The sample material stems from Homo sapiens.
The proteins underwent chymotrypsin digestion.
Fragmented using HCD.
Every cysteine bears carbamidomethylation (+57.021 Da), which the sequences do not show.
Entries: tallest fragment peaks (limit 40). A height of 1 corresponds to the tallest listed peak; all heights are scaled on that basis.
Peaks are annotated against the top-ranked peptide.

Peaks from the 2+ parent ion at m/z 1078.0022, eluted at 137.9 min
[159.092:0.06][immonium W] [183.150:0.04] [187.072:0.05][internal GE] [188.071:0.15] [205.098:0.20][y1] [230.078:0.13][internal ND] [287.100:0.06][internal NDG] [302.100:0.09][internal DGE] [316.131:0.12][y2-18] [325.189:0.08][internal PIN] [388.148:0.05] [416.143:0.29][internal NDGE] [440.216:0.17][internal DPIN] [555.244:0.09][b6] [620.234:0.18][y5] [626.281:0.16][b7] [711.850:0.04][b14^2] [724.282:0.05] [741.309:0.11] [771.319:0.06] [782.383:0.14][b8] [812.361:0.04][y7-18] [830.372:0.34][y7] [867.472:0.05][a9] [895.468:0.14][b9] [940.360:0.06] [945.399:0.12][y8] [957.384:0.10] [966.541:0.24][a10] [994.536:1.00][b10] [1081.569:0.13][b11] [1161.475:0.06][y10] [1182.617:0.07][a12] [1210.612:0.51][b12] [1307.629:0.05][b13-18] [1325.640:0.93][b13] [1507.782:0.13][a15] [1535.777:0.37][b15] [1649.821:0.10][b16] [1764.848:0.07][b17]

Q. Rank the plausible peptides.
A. [Gln->pyro-Glu]-QLGSGEARLVSEDPINDGEW - 99%

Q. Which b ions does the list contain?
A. b6, b7, b8, b9, b10, b11, b12, b13, b14, b15, b16 and b17.

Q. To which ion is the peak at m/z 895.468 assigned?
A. The m/z 895.468 peak is b9, meaning the first 9 residues (QLGSGEARL), charge 1+.